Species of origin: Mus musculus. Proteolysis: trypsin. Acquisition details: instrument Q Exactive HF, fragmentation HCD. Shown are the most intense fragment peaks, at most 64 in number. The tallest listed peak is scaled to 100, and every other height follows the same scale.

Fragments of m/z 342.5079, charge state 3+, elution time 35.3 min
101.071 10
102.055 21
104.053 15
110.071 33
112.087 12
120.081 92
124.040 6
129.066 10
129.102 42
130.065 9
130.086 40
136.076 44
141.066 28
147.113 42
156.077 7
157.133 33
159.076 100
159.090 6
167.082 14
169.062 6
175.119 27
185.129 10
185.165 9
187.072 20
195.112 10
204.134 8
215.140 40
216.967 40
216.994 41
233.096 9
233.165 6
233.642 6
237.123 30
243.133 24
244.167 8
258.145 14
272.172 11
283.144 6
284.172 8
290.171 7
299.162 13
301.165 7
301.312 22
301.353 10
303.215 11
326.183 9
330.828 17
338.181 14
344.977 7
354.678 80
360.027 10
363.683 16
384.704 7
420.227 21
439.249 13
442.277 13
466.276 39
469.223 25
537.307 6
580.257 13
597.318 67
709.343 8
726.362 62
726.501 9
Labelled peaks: Imm-E 102.06, Imm-M 104.05, Imm-R-NH3 112.09, y1-H2O 129.10, y1-NH3 130.09, Imm-Y 136.08, y1 147.11, int AL-CO 157.13, a2 159.08, b2-H2O 169.06, int AL 185.13, b2 187.07, int LE-CO 215.14, y3^2+ 233.64, int LE 243.13, y4^2+ 299.16, y2 303.22, y5-H2O^2+ 354.68, y5^2+ 363.68, y6^2+ 420.23, y3 466.28, int EMYR 580.26, y4 597.32, y5 726.36
Top candidate: DALEMYRK
Estimated confidence: 99%
Molecular formula: C44H72N12O14S
Bond coverage: 6 of 7
Protein match: Diacylglycerol kinase iota (Dgki, D3YWQ0)
Position in protein: 411-418
Organism: Mus musculus
Order taken from the database: D1-A2